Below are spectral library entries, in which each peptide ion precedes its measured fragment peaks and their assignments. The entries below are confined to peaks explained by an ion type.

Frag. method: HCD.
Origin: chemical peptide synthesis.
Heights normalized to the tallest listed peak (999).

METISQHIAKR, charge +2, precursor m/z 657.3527
1182.663 63 [y10], 1139.582 102 [b10], 1053.616 354 [y9], 1011.497 76 [b9], 952.570 179 [y8],
940.454 166 [b8], 839.484 823 [y7], 827.374 143 [b7], 752.454 183 [y6], 672.304 31 [b6-H2O],
648.347 642 [precursor-H2O^2], 624.393 326 [y5], 591.834 244 [y10^2], 582.827 55 [y10-H2O^2], 562.251 31 [b5],
527.311 999 [y9^2], 518.804 63 [y9-NH3^2], 518.309 81 [y9-H2O^2], 487.334 181 [y4], 476.787 217 [y8^2],
475.222 52 [b4], 457.210 117 [b4-H2O], 447.230 54 [a4], 420.246 133 [y7^2], 374.251 274 [y3],
362.138 383 [b3], 344.127 167 [b3-H2O], 303.213 84 [y2], 261.090 308 [b2], 233.095 176 [a2],
215.140 38 [int. TI], 187.143 37 [int. TI-CO], 175.119 237 [y1]
Reliability: secure